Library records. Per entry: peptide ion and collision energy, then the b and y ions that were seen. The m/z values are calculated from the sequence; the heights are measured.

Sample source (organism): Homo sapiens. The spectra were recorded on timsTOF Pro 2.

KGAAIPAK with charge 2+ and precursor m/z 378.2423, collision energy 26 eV
218.150 17 y2
257.161 12 b3
315.203 79 y3
328.198 23 b4
428.287 18 y4
441.282 100 b5
499.324 22 y5
538.335 11 b6
570.361 28 y6
609.372 22 b7
627.382 85 y7

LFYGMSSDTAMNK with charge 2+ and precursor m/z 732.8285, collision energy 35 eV
261.156 29 y2
261.160 47 b2
392.196 10 y3
424.223 13 b3
463.233 14 y4
481.245 31 b4
564.281 20 y5
612.285 14 b5
679.308 12 y6
699.317 10 b6
766.340 22 y7
853.372 100 y8
901.376 2 b8
984.412 14 y9
1002.424 14 b9
1041.434 40 y10
1073.461 10 b10
1204.497 28 y11
1204.501 20 b11
1318.544 7 b12
1351.566 15 y12

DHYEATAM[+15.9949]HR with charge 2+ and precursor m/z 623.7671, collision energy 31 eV
253.093 100 b2
416.156 72 b3
459.213 76 y3
530.250 74 y4
545.199 55 b4
616.236 71 b5
631.298 74 y5
702.335 83 y6
717.284 26 b6
788.321 98 b7
831.378 92 y7
935.356 23 b8
994.441 25 y8

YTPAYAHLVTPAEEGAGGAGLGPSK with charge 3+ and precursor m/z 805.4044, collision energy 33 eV
265.118 7 b2
388.219 59 y4
436.235 53 y11²⁺
500.757 30 y12²⁺
501.303 38 y5
558.325 42 y6
559.287 43 b10²⁺
596.271 31 b5
629.362 37 y7
643.332 39 b12²⁺
649.323 41 y15²⁺
686.383 22 y8
699.847 83 y16²⁺
707.854 63 b13²⁺
743.405 57 y9
749.381 53 y17²⁺
772.375 67 b14²⁺
800.886 70 b15²⁺
805.923 44 y18²⁺
814.442 43 y10
836.404 30 b16²⁺
864.915 43 b17²⁺
871.463 100 y11
874.452 43 y19²⁺
909.971 43 y20²⁺
917.452 28 b8
928.944 37 b19²⁺
1000.506 8 y12
1016.520 39 b9
1075.547 55 y23²⁺
1091.034 39 b23²⁺
1117.568 7 b10
1129.548 41 y13
1200.585 15 y14
1285.658 31 b12
1297.638 20 y15

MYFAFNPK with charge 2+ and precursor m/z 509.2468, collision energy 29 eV
244.166 56 y2
295.111 34 b2
358.208 48 y3
442.180 29 b3
576.314 62 y5
723.382 100 y6
886.446 20 y7

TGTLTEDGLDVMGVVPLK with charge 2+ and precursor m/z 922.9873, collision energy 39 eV
260.197 100 y2
357.250 94 y3
373.208 76 b4
456.318 53 y4
474.256 60 b5
555.386 82 y5
612.408 63 y6
718.325 53 b7
743.448 49 y7
775.347 36 b8
957.544 28 y9
1102.526 57 b11
1127.649 49 y11
1472.766 14 y14

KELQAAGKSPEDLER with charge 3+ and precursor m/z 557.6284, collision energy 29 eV
379.688 96 y6²⁺
417.246 16 y3
423.204 85 y7²⁺
499.287 57 b4
505.785 100 b10²⁺
532.273 99 y4
551.280 46 y10²⁺
586.799 85 y11²⁺
641.362 55 b6
650.828 59 y12²⁺
661.315 35 y5
698.383 72 b7
707.370 67 y13²⁺
748.883 39 b14²⁺
758.368 84 y6
771.892 65 y14²⁺
845.400 70 y7
913.510 84 b9
1030.516 48 y9